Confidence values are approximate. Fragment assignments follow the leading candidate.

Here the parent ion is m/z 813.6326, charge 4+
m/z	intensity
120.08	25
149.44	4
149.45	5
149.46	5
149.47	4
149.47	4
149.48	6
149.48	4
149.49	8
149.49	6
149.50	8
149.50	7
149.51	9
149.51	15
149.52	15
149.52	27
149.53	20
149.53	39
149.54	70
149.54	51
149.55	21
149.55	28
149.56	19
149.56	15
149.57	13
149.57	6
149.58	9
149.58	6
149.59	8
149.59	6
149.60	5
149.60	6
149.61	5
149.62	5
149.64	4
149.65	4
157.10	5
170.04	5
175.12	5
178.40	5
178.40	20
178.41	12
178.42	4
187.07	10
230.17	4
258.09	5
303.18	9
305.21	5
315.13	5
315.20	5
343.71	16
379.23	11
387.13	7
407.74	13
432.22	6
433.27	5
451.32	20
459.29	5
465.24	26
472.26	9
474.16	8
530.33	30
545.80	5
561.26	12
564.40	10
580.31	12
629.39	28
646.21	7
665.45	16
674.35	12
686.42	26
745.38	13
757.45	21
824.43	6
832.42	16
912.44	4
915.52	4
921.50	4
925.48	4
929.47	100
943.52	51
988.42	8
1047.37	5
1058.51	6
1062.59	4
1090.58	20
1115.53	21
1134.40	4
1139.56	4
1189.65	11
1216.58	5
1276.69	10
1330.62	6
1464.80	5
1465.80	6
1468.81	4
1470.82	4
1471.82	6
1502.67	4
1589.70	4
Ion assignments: 175.12 [y(1)+ +R]; 303.18 [y(2)+ +Q]; 432.22 [y(3)+ +E]; 561.26 [y(4)+ +E]; 674.35 [y(5)+ +L]; 745.38 [y(6)+ +A]; 832.42 [y(7)+ +S]; 929.47 [y(8)+ +P]; 465.24 [y(8)++]; 1058.51 [y(9)+ +E]; 1115.53 [y(10)+ +G]; 1216.58 [y(11)+ +T]; 1330.62 [y(12)+ +N]; 1502.67 [y(14)+ +GD]; 1589.70 [y(15)+ +S]; 988.42 [y(18)++ +PC(+57.02)E]; 459.29 [b(2)+ +(+304.21)-PG]; 530.33 [b(3)+ +A]; 629.39 [b(4)+ +V]; 686.42 [b(5)+ +G]; 757.45 [b(6)+ +A]; 943.52 [b(8)+ +GE]; 1090.58 [b(9)+ +F]; 1189.65 [b(10)+ +V]; 1276.69 [b(11)+ +S]; 912.44 [y(8)-NH3+]; 915.52 [a(8)+]; 1062.59 [a(9)+]; 315.13 [int. GAGE]; 387.13 [int. PC(+57.02)E]; 474.16 [int. SPC(+57.02)E]; 646.21 [int. PC(+57.02)ESGD]; 120.08 [imm. F]; 305.21 [whole tag]
Best candidate: (+304.21)-PGAVGAGEFVSPC(+57.02)ESGDNTGEPSALEEQR - 99%
Modifications: a TMTpro tag on the N-terminus and carbamidomethylation on C13 | Elemental formula: C129[13C]7H212N36[15N]2O52S | Precursor mass error: +0.1 ppm | Matched intensity: 43% | Bonds covered: 23 of 28 | Protein: TP53-binding protein 1 (TP53BP1, Q12888) | Protein positions: 1691-1719 | Precursor neutral mass: 3250.501 Da

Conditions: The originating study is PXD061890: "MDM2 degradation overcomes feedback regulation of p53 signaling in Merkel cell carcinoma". The sample material stems from Homo sapiens. Enzymatic digestion was performed using trypsin. The instrument in this experiment was Orbitrap Fusion Lumos; ions were fragmented by HCD.